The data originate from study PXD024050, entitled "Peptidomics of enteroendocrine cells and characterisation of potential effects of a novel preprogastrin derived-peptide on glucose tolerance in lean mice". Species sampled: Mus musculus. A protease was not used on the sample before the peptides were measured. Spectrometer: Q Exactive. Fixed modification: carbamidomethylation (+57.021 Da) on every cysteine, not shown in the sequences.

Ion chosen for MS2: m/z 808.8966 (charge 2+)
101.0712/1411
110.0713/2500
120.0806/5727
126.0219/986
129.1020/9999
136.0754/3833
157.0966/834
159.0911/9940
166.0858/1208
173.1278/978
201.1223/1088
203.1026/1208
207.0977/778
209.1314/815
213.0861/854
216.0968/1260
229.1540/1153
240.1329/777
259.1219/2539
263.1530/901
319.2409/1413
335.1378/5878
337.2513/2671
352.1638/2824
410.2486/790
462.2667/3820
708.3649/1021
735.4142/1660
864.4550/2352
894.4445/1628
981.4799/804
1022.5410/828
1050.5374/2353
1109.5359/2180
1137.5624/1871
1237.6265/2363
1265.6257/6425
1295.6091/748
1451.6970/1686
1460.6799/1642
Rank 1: GVPRLPDEWSQWF
Match probability: 0.99
Not ruled out: -
Mods: none; Elemental formula: C77H105N19O20; Monoisotopic mass: 1615.7783 Da; Precursor mass error: +0.2 ppm; From protein: Heat shock protein beta-1 (Hspb1, P14602); Position in protein: 35-47; Taxon: Mus musculus; Neutral mass: 1615.779 Da; Residues whose order the peaks leave open: G1-V2, P3-R4, L5-D7
Explained peaks:
101.0712/1411 Imm-Q
110.0713/2500 ?
120.0806/5727 Imm-F
126.0219/986 ?
129.1020/9999 a2
136.0754/3833 ?
157.0966/834 b2
159.0911/9940 Imm-W
166.0858/1208 y1
173.1278/978 ?
201.1223/1088 ?
203.1026/1208 ?
207.0977/778 ?
209.1314/815 ?
213.0861/854 int(PD)
216.0968/1260 int(SQ)
229.1540/1153 ?
240.1329/777 ?
259.1219/2539 ?
263.1530/901 ?
319.2409/1413 ?
335.1378/5878 ?
337.2513/2671 ?
352.1638/2824 y2
410.2486/790 b4
462.2667/3820 ?
708.3649/1021 int(PRLPDE)
735.4142/1660 b7
864.4550/2352 b8
894.4445/1628 ?
981.4799/804 ?
1022.5410/828 a9
1050.5374/2353 b9
1109.5359/2180 ?
1137.5624/1871 b10
1237.6265/2363 a11
1265.6257/6425 b11
1295.6091/748 ?
1451.6970/1686 b12
1460.6799/1642 y11